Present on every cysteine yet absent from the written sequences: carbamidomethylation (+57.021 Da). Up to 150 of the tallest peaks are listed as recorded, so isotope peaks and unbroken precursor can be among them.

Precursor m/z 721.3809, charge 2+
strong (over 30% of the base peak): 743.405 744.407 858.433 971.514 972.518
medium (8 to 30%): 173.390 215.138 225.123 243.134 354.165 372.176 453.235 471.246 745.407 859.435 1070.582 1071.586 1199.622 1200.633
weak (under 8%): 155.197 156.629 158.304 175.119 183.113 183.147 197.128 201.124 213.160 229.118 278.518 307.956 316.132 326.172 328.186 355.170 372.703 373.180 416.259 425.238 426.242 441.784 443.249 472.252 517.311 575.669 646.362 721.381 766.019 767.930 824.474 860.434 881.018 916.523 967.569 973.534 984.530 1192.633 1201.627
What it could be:
#1 ELEVLDPETAAVR (0.99)
Modifications: none; Error: +0.8 ppm; Intensity explained: 87%; Bond coverage: 8 of 12; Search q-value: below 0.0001; Source protein: Ribosome hibernation promoting factor (hpf, A0A0D8FUW9); Measured neutral mass: 1440.747 Da; Cleavage: one end was not made by the enzyme
Matched peaks: 175.12 y1, 416.26 y4, 517.31 y5, 743.41 y7, 858.43 y8, 971.51 y9, 1070.58 y10, 1199.62 y11, 243.13 b2, 372.18 b3, 471.25 b4, 225.12 b2-H2O, 354.17 b3-H2O, 453.24 b4-H2O, 215.14 a2, 443.25 a4, 721.38 parent++, 201.12 int EV-CO, 213.16 int VL, 229.12 int EV, 326.17 int LDP, 328.19 int VLD, 425.24 int VLDP, 355.17 b3-H2O M+1, 373.18 b3 M+1, 426.24 int VLDP M+1, 472.25 b4 M+1, 744.41 y7 M+1, 745.41 y7 M+2, 859.44 y8 M+1, 860.43 y8 M+2, 972.52 y9 M+1, 1071.59 y10 M+1, 1200.63 y11 M+1, 1201.63 y11 M+2

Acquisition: Source species: Ferrimicrobium acidiphilum DSM 19497. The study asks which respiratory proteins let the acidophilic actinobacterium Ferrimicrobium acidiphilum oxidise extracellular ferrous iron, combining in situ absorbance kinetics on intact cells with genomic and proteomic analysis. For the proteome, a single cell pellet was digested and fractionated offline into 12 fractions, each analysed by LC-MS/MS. Enzyme used for proteolysis: trypsin. Spectra were recorded on Orbitrap Fusion using HCD fragmentation.